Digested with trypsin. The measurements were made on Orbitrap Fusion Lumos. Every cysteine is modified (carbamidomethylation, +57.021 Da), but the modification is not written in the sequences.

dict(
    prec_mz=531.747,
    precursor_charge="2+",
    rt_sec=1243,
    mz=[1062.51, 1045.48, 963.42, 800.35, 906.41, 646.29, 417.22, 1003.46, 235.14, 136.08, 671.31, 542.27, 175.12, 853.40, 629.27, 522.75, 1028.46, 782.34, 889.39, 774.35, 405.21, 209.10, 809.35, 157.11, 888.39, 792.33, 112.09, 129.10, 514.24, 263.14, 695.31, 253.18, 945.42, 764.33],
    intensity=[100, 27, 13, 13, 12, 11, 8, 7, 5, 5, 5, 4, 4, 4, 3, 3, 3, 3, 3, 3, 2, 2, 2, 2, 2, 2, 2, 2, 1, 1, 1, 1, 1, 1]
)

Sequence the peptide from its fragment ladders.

The precursor appears at m/z 531.747 with charge 2+; its neutral mass is 1061.479 Da.

Take water plus a proton (19.018) as the start and read the y series from the C-terminus:
y1 175.12: +156.10 = R
y3 405.21: +230.09 = possibly E + T, or M + V (order not shown)
y4 542.27: +137.06 = H
y5 671.31: +129.04 = E
y6 800.35: +129.04 = E
y7 963.42: +163.07 = Y
Beyond the last y ion, up to the whole peptide (MH+): 99.07 = V

From these steps alone: VYEEH(230.09 Da)R.

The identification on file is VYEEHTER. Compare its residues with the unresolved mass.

230.09 Da is TE, whose residues add up to 230.090.
Peptide mass: 1061.478 Da (calculated).

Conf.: 99%
Peak labels: [(175.12, "y1"), (405.21, "y3"), (542.27, "y4"), (671.31, "y5"), (800.35, "y6"), (963.42, "y7"), (263.14, "b2"), (157.11, "y1-H2O"), (782.34, "y6-H2O"), (235.14, "a2"), (112.09, "imm(R-NH3)"), (136.08, "imm(Y)")]
Likely co-fragmented peptide: RPNYDQNR, charge 2, m/z 531.76; its peaks: y3 417.22, b5 646.29, y5 695.31, b6 774.35, y6 809.35, b7 888.39, y7 906.41